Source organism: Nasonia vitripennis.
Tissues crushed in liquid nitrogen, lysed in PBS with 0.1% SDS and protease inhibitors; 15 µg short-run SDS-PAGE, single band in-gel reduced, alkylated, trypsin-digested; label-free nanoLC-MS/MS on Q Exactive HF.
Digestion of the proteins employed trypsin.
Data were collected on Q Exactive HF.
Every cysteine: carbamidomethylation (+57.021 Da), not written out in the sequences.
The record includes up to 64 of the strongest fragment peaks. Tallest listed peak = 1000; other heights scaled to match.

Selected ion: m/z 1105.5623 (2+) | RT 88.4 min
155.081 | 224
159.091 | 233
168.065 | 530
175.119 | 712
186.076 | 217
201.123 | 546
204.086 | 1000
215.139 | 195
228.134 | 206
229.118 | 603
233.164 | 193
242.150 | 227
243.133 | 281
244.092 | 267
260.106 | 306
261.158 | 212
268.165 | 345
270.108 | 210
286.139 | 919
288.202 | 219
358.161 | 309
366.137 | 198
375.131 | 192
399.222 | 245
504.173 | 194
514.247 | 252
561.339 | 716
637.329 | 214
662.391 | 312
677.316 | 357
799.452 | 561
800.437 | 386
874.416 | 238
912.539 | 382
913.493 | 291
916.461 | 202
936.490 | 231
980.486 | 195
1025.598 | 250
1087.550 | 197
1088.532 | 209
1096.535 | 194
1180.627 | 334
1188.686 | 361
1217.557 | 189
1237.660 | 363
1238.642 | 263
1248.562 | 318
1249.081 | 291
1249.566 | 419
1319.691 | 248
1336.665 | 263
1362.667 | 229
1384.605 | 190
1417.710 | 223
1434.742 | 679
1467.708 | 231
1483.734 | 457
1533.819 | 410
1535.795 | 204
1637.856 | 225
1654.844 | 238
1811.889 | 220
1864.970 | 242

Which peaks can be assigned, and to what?
a2 201.12, b2 229.12, b3 286.14, b4 399.22, b5 514.25, y5 561.34, y6 662.39, b6 677.32, y7 799.45, y8 912.54, y9 1025.60, y10 1188.69, y12-NH3 1417.71, y12 1434.74, y13 1533.82, y15 1811.89

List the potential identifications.
DLGLDYVDMYLIHTPFAVK, 0.99

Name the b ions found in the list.
b2, b3, b4, b5 and b6.

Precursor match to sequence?
We calculate m/z 1105.5637, so the error is -1.3 ppm.

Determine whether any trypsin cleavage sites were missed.
There are none.